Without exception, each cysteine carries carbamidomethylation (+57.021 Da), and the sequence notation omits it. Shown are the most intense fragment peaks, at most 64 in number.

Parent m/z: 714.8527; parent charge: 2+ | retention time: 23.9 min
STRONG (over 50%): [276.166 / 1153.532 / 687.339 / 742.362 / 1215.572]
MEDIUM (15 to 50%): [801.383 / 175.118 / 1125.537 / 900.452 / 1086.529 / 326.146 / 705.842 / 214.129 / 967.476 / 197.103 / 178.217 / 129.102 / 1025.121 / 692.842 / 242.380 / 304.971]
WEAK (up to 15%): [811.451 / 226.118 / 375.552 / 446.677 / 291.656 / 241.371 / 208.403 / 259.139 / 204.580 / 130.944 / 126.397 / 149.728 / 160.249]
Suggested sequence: GREWVNPQGETR
Match confidence: very strong, 99%
Runners-up: -
PTMs: none | Chemical formula: C60H93N21O20 | Theoretical neutral mass: 1427.6906 Da | Mass error: +0.2 ppm | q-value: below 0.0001 | Protein match: DUF3127 domain-containing protein (Fjoh_1594, A5FJI5) | Residues: 66-77
Fragment annotation:
y1 175.118
b2-NH3 197.103
b2 214.129
internal PQ 226.118
y2-NH3 259.139
y2 276.166
b3-NH3 326.146
y6 687.339
precursor-H2O++ 705.842
b6 742.362
y7 801.383
y8 900.452
b8 967.476
y9 1086.529
a10 1125.537
b10 1153.532
y10 1215.572

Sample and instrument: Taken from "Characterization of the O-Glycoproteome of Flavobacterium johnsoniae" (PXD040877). Source species: Flavobacterium johnsoniae UW101. The sample: strain: UW101; extract: SDS-PAGE gel bands, trypsin digest. Cleaved with trypsin. MS instrument: Orbitrap Fusion Lumos.